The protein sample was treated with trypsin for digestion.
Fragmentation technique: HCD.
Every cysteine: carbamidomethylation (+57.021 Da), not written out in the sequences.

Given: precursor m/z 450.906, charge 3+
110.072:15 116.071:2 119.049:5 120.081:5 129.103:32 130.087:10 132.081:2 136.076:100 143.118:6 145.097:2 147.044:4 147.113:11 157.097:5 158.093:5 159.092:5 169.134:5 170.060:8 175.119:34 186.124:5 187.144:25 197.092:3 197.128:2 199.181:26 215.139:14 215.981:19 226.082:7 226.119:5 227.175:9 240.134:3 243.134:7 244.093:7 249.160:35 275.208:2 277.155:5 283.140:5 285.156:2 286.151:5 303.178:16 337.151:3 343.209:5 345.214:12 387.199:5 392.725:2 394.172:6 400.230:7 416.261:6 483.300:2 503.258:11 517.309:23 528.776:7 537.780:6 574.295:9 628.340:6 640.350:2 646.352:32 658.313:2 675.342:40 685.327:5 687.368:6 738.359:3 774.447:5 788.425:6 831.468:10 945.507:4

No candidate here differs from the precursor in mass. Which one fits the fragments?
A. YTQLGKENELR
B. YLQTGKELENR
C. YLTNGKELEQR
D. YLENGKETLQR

(D)
b and y ions with a match: 2 for A, 4 for B, 4 for C and 10 for D.

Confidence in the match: very strong, 99%
Peaks accounted for: 136.076 is Y immonium, 249.160 is a2, 175.119 is y1, 646.352 is y5, 187.144 is int. TL-CO, 517.309 is y4, 303.178 is y2, 215.139 is int. TL, 831.468 is y7, 528.776 is y9-H2O²⁺, 244.093 is int. EN, 243.134 is int. LE, 226.082 is int. EN-H2O, 416.261 is y3, 628.340 is y5-H2O, 537.780 is y9²⁺, 158.093 is y1-NH3, 186.124 is int. GK, 774.447 is y6, 277.155 is b2, 286.151 is y2-NH3, 945.507 is y8, 197.128 is int. TL-H2O